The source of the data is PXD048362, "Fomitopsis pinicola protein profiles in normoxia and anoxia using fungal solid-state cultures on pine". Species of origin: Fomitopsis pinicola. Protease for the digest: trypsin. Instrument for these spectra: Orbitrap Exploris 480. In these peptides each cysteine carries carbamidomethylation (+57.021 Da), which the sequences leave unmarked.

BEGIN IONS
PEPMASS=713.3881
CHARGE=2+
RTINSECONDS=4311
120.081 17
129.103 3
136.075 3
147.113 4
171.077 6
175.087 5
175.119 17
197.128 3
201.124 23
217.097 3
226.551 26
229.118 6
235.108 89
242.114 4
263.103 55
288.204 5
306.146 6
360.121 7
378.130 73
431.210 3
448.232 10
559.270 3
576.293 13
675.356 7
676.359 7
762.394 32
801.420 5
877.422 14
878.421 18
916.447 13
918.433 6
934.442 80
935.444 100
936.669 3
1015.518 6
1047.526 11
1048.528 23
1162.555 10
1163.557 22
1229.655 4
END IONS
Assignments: 175.119 is y1, 916.447 is y10, 1015.518 is y11, 801.420 is y9, 1229.655 is y13, 197.128 is b2
Candidate peptides: {"VPTLVDAALEAGGGR": "high, 90%"}
Elemental formula: C61H104N18O21
Calculated mass: 1424.7623 Da
Error: -0.5 ppm
Explained intensity: 6%
Bond coverage: 5 of 14
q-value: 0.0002
Protein: Cytochrome P450 oxidoreductase OrdA-like protein (FOMPIDRAFT_152196, S8E679)
Neutral mass: 1424.762 Da
Probable co-eluting peptide: DFDIGDSVQCLR, charge 2, m/z 712.83; its peaks: 263.103 is b2, 288.204 is y2, 378.130 is b3, 448.232 is y3, 576.293 is y4, 675.356 is y5, 762.394 is y6, 877.422 is y7, 934.442 is y8, 1047.526 is y9, 1162.555 is y10